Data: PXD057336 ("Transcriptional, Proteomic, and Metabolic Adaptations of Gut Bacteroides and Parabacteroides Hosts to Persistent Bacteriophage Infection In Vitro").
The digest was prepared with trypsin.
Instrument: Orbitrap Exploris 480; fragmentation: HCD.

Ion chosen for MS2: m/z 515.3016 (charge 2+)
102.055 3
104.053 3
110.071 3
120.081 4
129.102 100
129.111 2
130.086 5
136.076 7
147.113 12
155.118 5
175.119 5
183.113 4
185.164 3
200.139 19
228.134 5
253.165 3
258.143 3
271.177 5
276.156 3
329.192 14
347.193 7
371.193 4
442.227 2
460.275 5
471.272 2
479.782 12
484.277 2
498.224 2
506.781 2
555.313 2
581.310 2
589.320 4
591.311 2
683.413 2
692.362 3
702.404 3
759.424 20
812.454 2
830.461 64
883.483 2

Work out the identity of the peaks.
147.113 -> y1 +K | 276.156 -> y2 +E | 347.193 -> y3 +A | 460.275 -> y4 +I | 589.320 -> y5 +E | 702.404 -> y6 +L | 759.424 -> y7 +G | 830.461 -> y8 +A | 479.782 -> y9²⁺ +K | 200.139 -> b2 +AK | 271.177 -> b3 +A | 683.413 -> b7 | 883.483 -> b9 +AE | 129.102 -> y1-H2O | 130.086 -> y1-NH3 | 258.143 -> y2-H2O | 812.454 -> y8-H2O | 471.272 -> y9-NH3²⁺ | 183.113 -> b2-NH3 | 253.165 -> b3-H2O | 506.781 -> precursor-NH3²⁺ | 371.193 -> internal AGLE | 102.055 -> imm(E)

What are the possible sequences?
AKAGLEIAEK
How sure: 99%

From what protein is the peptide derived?
Auxiliary transport protein, membrane fusion protein family protein (HMPREF2531_00644, A0A139LTE1, Bacteroides intestinalis), residues 123 to 132; number of other genes with the same peptide: 3.